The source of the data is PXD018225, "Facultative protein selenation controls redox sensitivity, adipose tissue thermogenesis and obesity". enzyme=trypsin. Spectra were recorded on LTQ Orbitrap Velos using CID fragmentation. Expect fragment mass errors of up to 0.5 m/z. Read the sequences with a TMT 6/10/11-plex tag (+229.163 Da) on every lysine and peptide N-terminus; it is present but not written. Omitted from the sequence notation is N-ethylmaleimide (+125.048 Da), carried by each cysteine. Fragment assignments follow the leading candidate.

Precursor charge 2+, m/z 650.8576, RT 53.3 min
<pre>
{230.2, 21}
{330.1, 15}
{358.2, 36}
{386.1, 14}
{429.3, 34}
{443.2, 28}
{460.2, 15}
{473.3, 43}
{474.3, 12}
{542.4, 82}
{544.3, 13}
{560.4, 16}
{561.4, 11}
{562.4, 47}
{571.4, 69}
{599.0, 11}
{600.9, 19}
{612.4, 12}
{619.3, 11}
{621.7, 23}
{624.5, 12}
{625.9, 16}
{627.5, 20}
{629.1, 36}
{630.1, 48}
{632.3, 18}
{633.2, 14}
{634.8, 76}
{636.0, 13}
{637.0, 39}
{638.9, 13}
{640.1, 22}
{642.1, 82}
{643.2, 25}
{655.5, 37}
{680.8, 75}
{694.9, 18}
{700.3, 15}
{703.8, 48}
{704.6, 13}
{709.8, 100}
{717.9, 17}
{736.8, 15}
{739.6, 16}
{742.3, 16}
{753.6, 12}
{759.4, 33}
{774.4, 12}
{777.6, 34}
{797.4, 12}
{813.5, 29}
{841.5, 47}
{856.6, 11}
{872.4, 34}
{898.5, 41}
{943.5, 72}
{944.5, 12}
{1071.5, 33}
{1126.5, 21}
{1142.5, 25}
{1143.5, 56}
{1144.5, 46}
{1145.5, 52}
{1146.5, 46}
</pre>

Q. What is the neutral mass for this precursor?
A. Neutral mass = 2 × (m/z − 1.00728) = 1299.701 Da.

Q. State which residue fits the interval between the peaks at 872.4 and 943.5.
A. Gap: 71.1 | Match: alanine (A) | Residue mass: 71.0

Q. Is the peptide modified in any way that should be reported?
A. No, there is none to report.

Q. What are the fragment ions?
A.
330.1 a1
358.2 b1
386.1 y2-NH3
429.3 b2
443.2 y3-NH3
460.2 y3
542.4 b3
642.1 p-H2O 2+
655.5 b4
742.3 y5-NH3
759.4 y5
813.5 a5
841.5 b5
872.4 y6
898.5 b6
943.5 y7
944.5 y7 M+1
1126.5 b7

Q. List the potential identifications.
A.
1. QALLWGCR (0.99)